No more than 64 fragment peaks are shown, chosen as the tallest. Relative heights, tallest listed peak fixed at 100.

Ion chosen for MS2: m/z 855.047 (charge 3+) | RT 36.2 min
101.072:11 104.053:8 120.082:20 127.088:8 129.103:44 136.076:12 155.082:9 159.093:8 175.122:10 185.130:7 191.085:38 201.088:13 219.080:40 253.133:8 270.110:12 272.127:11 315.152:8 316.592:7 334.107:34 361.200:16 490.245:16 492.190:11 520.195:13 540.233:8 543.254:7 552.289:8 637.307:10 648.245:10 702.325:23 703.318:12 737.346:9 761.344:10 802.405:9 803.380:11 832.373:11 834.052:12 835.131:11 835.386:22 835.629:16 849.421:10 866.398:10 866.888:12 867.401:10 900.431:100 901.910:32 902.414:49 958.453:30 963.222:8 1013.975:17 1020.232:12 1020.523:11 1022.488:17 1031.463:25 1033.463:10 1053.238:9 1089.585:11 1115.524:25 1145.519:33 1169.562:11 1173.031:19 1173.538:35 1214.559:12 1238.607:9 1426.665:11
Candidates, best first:
1. M(+15.99)ADWQIAEEAEK(+42.01)NM(+15.99)PTPGEWR | 0.85
2. something unlisted | 0.15
Mods: oxidation on M1, acetylation on K12 and oxidation on M14 | Explained intensity: 47% | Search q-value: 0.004
Ion assignments:
101.072 11 Q immonium
104.053 8 M immonium
120.082 20 none
127.088 8 none
129.103 44 none
136.076 12 none
155.082 9 b2-64
159.093 8 W immonium
175.122 10 y1
185.130 7 none
191.085 38 a2
201.088 13 none
219.080 40 b2
253.133 8 none
270.110 12 b3-64
272.127 11 none
315.152 8 none
316.592 7 none
334.107 34 b3
361.200 16 y2
490.245 16 y3
492.190 11 none
520.195 13 b4
540.233 8 none
543.254 7 y9-18^2+
552.289 8 none
637.307 10 y10^2+
648.245 10 b5
702.325 23 none
703.318 12 none
737.346 9 y12^2+
761.344 10 b6
802.405 9 none
803.380 11 none
832.373 11 b7
834.052 12 none
835.131 11 none
835.386 22 none
835.629 16 none
849.421 10 none
866.398 10 y14^2+
866.888 12 none
867.401 10 none
900.431 100 none
901.910 32 y15^2+
902.414 49 y15^2+ 13C
958.453 30 y16^2+
963.222 8 none
1013.975 17 y17-17^2+
1020.232 12 none
1020.523 11 none
1022.488 17 y17^2+
1031.463 25 none
1033.463 10 none
1053.238 9 none
1089.585 11 none
1115.524 25 y18^2+
1145.519 33 none
1169.562 11 none
1173.031 19 y19^2+
1173.538 35 y19^2+ 13C
1214.559 12 none
1238.607 9 none
1426.665 11 none

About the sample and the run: Sample origin: Desulfofundulus sp. TPOSR. Sample details: strain: TPOSR (DSM 110707); genome: GCF_011393055.1; material: cells; treatment: methanol (20 mM) as electron donor; time: mid-exponential phase. The proteins underwent trypsin digestion. Spectra from Orbitrap Exploris 480, fragmentation method HCD.